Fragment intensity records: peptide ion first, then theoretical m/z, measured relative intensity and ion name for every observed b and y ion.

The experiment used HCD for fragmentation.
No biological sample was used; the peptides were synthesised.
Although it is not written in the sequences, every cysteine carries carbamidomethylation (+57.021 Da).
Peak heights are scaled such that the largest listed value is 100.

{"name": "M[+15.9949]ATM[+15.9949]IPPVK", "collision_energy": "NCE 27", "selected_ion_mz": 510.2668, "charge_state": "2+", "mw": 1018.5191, "mz": [147.113, 219.080, 246.181, 320.127, 343.234, 401.231, 436.749, 440.287, 467.163, 553.371, 580.247, 677.300, 700.406, 801.454, 872.491, 873.421], "ab": [23, 40, 2, 7, 13, 8, 2, 100, 12, 14, 21, 3, 20, 44, 13, 9], "assignment": ["y1", "b2", "y2", "b3", "y3", "y7++", "y8++", "y4", "b4", "y5", "b5", "b6", "y6", "y7", "y8", "b8"]}

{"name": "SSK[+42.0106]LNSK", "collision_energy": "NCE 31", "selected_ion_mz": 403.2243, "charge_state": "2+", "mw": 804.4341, "mz": [147.113, 175.071, 234.145, 316.192, 330.172, 345.177, 348.188, 359.708, 461.272, 631.377, 718.409], "ab": [76, 19, 47, 17, 7, 20, 52, 19, 100, 73, 25], "assignment": ["y1", "b2", "y2", "y5++", "b6++", "b3", "y3", "y6++", "y4", "y5", "y6"]}

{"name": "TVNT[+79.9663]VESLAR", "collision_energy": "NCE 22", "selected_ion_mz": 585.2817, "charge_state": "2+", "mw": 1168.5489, "mz": [175.119, 201.123, 246.156, 315.166, 359.240, 446.272, 485.224, 496.180, 534.758, 575.315, 595.249, 674.383, 724.291, 855.397, 969.440], "ab": [7, 32, 8, 9, 4, 23, 46, 3, 3, 100, 11, 11, 4, 5, 55], "assignment": ["y1", "b2", "y2", "b3", "y3", "y4", "y8++", "b4", "y9++", "y5", "b5", "y6", "b6", "y7", "y8"]}

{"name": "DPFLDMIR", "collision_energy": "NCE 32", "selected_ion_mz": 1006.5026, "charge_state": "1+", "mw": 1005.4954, "mz": [175.119, 360.155, 419.243, 473.239, 588.266, 719.307, 794.423, 832.391, 891.476], "ab": [4, 1, 9, 1, 2, 2, 2, 1, 100], "assignment": ["y1", "b3", "y3", "b4", "b5", "b6", "y6", "b7", "y7"]}

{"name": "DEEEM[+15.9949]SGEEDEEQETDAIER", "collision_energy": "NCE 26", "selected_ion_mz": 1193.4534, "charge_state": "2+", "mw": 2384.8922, "mz": [175.119, 245.077, 304.162, 374.119, 417.246, 488.283, 503.162, 603.310, 650.197, 704.357, 737.229, 794.251, 833.400, 923.293, 942.376, 961.458, 1006.897, 1052.336, 1071.419, 1090.501, 1167.363, 1219.544, 1296.406, 1334.571, 1425.448, 1463.613, 1553.507, 1592.656, 1649.677, 1736.709], "ab": [37, 5, 100, 14, 59, 45, 31, 43, 46, 78, 34, 18, 72, 48, 52, 65, 44, 27, 34, 49, 14, 30, 15, 44, 17, 36, 5, 10, 14, 15], "assignment": ["y1", "b2", "y2", "b3", "y3", "y4", "b4", "y5", "b5", "y6", "b6", "b7", "y7", "b8", "y16++", "y8", "y17++", "b9", "y18++", "y9", "b10", "y10", "b11", "y11", "b12", "y12", "b13", "y13", "y14", "y15"]}

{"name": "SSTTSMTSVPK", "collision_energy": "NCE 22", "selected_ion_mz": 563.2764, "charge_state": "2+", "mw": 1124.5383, "mz": [147.113, 175.071, 244.166, 276.119, 343.234, 377.167, 425.721, 430.266, 464.199, 476.244, 519.760, 531.314, 595.239, 662.354, 696.287, 749.386, 783.319, 850.434, 882.387, 951.482, 1038.514], "ab": [4, 29, 100, 4, 9, 10, 3, 12, 5, 54, 5, 23, 3, 32, 3, 78, 2, 69, 9, 53, 2], "assignment": ["y1", "b2", "y2", "b3", "y3", "b4", "y8++", "y4", "b5", "y9++", "y10++", "y5", "b6", "y6", "b7", "y7", "b8", "y8", "b9", "y9", "y10"]}